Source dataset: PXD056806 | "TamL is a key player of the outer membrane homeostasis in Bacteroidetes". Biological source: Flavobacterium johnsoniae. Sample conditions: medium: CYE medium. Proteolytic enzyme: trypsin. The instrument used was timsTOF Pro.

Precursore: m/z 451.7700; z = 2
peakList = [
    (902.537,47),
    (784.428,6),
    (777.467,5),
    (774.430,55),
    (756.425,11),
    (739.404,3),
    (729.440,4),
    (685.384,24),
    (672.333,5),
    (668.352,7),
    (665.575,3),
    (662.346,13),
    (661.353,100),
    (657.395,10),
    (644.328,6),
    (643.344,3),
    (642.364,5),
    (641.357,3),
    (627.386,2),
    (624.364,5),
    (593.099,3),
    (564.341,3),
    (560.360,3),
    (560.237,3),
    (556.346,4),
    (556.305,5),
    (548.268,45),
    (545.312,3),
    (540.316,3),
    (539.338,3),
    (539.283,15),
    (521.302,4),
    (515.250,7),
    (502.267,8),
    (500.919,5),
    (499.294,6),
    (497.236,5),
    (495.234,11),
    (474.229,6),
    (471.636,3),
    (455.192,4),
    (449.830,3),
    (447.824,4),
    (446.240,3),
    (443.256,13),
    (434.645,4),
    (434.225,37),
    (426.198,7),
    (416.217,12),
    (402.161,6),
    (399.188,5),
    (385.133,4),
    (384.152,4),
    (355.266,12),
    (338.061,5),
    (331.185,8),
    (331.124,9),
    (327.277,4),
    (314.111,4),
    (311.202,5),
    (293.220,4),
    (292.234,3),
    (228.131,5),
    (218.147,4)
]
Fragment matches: 218.147 = y2; 327.277 = a3; 331.124 = internal NSE; 331.185 = y6 2+; 355.266 = b3; 402.161 = internal NSEA; 416.217 = y4-H2O; 434.225 = y4; 443.256 = prec-NH3 2+; 548.268 = y5; 556.346 = b5; 643.344 = y6-H2O; 644.328 = y6-NH3; 657.395 = a6; 661.353 = y6; 668.352 = b6-NH3; 685.384 = b6; 739.404 = b7-NH3; 756.425 = b7; 774.430 = y7; 902.537 = prec
Matches: {"KLINSEAK": "confident"}
Modified residues: none | Formula: C39H71N11O13 | Theoretical neutral mass: 901.5233 Da | Error: +2.4 ppm | Intensity explained: 66% | Bonds covered: 7 of 7 | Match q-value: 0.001